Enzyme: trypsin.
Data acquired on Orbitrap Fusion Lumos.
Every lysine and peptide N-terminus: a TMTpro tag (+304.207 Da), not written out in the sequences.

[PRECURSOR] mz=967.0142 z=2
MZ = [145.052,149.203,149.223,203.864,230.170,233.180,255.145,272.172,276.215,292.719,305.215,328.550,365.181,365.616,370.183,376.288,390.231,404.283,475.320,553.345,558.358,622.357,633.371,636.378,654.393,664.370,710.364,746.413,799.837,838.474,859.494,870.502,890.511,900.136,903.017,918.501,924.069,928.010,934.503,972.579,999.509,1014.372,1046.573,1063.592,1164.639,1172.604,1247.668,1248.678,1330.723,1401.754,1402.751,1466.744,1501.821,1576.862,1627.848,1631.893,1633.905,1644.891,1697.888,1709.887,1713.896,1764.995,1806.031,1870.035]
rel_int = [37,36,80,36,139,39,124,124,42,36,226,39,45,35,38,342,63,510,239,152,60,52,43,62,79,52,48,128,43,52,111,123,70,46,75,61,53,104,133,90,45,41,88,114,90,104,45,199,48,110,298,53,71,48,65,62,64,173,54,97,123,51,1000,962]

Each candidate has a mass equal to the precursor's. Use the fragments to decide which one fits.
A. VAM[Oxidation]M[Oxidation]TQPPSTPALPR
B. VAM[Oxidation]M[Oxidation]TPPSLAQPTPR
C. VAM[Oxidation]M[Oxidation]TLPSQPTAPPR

The answer is A. Matched ions (b and y): 9 for A, 6 for B and 6 for C.

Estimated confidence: 99%
Peak assignments: y2-NH3 255.145; y2 272.172; whole tag 305.215; a1 376.288; b1 404.283; b2 475.320; y5 553.345; b3-CH4SO 558.358; b3 622.357; y6-H2O 636.378; y6 654.393; y8 838.474; y9-NH3 918.501; b6-CH4SO 934.503; y10-NH3 1046.573; y10 1063.592; y11 1164.639; y12-CH4SO 1247.668